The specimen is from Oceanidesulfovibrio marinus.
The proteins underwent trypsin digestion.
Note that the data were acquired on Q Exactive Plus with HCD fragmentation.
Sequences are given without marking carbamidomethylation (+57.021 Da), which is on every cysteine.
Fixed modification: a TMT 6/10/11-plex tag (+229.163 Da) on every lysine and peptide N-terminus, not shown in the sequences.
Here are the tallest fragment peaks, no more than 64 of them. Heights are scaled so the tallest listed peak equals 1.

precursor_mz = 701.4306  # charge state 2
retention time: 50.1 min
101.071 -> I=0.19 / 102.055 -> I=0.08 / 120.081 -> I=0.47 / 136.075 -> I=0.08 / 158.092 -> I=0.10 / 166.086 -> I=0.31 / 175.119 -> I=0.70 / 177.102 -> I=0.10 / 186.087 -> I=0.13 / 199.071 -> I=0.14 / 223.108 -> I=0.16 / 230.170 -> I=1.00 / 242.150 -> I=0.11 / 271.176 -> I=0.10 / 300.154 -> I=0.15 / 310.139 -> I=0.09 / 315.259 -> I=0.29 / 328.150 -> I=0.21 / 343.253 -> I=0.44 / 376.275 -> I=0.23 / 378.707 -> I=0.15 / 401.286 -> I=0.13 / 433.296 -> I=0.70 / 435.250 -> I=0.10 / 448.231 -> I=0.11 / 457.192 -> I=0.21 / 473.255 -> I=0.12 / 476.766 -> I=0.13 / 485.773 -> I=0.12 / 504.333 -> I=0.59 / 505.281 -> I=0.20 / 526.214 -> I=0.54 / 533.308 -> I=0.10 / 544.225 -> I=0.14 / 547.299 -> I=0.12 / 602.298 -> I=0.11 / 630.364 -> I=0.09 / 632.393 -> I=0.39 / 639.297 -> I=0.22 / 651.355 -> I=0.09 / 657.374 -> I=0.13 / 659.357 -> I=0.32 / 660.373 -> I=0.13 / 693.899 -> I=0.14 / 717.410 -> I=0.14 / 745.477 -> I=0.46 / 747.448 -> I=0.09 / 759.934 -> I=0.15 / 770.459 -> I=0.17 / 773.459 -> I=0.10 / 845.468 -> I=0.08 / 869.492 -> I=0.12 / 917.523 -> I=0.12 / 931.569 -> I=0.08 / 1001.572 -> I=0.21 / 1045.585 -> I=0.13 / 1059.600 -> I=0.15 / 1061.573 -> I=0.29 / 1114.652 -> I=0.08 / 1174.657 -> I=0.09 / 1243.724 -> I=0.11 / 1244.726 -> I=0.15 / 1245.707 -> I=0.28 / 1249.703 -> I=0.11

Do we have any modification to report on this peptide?
No modifications to list.

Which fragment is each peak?
175.119 -> y1+ +R; 401.286 -> y3+ +II; 1059.600 -> y9+; 343.253 -> b1+ +L; 660.373 -> b4+ +STE; 773.459 -> b5+ +I; 1001.572 -> b7+ +VE; 1114.652 -> b8+ +I; 158.092 -> y1-NH3+; 271.176 -> y2-NH3+; 315.259 -> a1+; 102.055 -> Imm-E; 230.170 -> tag ion

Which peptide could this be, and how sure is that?
LSTEIVEIIR - very strong, 99%
Apparently also in the isolation window: IANEIFQLAR, charge 2, m/z 702.41; its peaks: 657.374 -> b4+; 747.448 -> y6+; 770.459 -> b5+; 917.523 -> b6+; 1045.585 -> b7+; 1061.573 -> y9+